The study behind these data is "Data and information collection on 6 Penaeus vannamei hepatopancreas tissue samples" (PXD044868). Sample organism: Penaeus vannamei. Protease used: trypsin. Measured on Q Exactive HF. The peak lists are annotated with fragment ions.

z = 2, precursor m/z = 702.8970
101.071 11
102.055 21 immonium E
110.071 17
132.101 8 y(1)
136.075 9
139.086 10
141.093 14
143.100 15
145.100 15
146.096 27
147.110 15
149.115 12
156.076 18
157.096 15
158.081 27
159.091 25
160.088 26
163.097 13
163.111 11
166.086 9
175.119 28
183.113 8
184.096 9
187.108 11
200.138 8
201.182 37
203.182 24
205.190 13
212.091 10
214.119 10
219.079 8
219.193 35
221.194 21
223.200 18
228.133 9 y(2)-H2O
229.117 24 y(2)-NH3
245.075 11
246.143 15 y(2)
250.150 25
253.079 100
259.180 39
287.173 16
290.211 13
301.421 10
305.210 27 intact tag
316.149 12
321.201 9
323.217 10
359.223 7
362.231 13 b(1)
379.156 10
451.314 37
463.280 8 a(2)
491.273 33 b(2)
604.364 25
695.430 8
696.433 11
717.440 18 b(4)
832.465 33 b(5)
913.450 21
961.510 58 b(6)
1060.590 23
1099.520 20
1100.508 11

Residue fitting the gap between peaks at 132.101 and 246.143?
The gap comes to 114.042. The residue that fits is asparagine (N), residue mass 114.043.

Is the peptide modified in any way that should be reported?
Yes, specifically an iTRAQ 8-plex tag on the N-terminus.

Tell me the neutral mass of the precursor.
1403.779 Da, i.e. (m/z − 1.00728) × 2.

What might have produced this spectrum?
[iTRAQ8plex]-GEILDEVVNL [confident, 99%]

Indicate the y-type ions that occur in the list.
y1 and y2.

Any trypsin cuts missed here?
The peptide contains none.

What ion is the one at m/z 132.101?
The signal at m/z 132.101 is annotated y(1): the last residue (L), charge 1+.